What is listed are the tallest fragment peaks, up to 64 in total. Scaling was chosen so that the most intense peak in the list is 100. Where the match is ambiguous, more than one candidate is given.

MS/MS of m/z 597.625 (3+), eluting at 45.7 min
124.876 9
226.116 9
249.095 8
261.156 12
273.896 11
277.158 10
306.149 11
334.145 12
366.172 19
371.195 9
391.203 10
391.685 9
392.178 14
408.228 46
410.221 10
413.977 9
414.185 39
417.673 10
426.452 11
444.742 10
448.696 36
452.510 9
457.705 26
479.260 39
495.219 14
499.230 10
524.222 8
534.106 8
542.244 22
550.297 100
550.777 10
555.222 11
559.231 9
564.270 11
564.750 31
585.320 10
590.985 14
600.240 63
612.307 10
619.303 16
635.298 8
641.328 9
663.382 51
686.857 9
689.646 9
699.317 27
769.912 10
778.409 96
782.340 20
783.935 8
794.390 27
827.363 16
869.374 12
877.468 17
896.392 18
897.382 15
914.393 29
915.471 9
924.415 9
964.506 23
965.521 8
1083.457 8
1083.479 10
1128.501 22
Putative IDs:
1) (+57.02)-FEEHVQSVDIAAFNK, possible
2) FE(+57.02)EHVQSVDIAAFNK, unlikely
3) FEEH(+57.02)VQSVDIAAFNK, unlikely
What each peak is (first sequence):
550.297	y5
778.409	y7
600.240	b4
663.382	y6
408.228	y3
414.185	b6^2
479.260	y4
448.696	b7-H2O^2
564.750	b9^2
914.393	b7
699.317	b5
457.705	b7^2
964.506	y9
1128.501	b9
896.392	b7-H2O
877.468	y8
827.363	b6
897.382	b7-NH3
495.219	int(EEHV)
334.145	b2
261.156	y2
306.149	a2
391.203	y3-NH3
371.195	int(DIAA)

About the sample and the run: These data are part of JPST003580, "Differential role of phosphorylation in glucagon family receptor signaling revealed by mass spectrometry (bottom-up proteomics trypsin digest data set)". The sample was obtained from Homo sapiens. Sample details: strain: FreeStyle 293-F; material: cells; treatment: vehicle (DMSO); time: 10 min. For digestion, trypsin was used.